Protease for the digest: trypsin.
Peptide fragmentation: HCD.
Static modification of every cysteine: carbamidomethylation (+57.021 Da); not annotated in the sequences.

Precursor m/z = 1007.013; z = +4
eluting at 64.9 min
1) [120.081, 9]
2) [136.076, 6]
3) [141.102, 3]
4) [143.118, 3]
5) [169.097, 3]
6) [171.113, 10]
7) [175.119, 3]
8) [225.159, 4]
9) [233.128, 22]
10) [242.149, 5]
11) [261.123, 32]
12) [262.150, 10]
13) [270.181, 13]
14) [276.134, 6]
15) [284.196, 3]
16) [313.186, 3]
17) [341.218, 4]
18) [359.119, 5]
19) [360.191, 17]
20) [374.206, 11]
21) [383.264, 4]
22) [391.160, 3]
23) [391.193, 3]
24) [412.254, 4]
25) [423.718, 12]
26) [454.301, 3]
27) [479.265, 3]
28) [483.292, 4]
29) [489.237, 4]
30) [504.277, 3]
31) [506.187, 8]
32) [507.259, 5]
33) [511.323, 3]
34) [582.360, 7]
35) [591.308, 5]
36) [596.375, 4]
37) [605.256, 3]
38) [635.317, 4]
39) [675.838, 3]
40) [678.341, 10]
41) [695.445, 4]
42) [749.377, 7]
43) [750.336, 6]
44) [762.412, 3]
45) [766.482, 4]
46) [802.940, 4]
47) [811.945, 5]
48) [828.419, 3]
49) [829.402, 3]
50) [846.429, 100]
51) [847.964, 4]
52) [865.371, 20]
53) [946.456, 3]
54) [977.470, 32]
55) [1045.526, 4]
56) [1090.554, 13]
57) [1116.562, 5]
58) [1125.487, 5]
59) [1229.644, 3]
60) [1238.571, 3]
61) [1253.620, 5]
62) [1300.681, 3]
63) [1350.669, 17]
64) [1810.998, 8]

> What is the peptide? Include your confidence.
VAVLQALASTVNRDTTAVPYVFQDDPYLMPASSLESR
Confidence in the match: high, 99%
Not ruled out: nothing close

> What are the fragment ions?
120.081 is immonium F; 136.076 is immonium Y; 141.102 is internal-PA-CO; 143.118 is a2; 169.097 is internal-PA; 171.113 is b2; 175.119 is y1; 233.128 is internal-PY-CO; 242.149 is internal-LQ; 261.123 is internal-PY; 262.150 is y2; 270.181 is b3; 276.134 is internal-FQ; 284.196 is internal-AVL; 313.186 is internal-LQA; 341.218 is internal-VLQ; 359.119 is internal-QDD; 360.191 is internal-VPY; 374.206 is internal-PYL; 383.264 is b4; 391.160 is internal-FQD; 391.193 is y3; 412.254 is internal-AVLQ; 423.718 is y8^2+; 489.237 is y9^2+; 504.277 is y4; 506.187 is internal-FQDD; 507.259 is internal-PYVF; 511.323 is b5; 582.360 is b6; 591.308 is y5; 635.317 is internal-PYVFQ; 675.838 is y12^2+; 678.341 is y6; 695.445 is b7; 749.377 is y7; 766.482 is b8; 811.945 is b16-H2O^2+; 828.419 is y8-H2O; 829.402 is y8-NH3; 846.429 is y8; 977.470 is y9; 1090.554 is y10; 1253.620 is y11; 1350.669 is y12; 1810.998 is b18

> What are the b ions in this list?
b2, b3, b4, b5, b6, b7, b8 and b18.

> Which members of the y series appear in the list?
y1, y2, y3, y4, y5, y6, y7, y8, y9, y10, y11 and y12.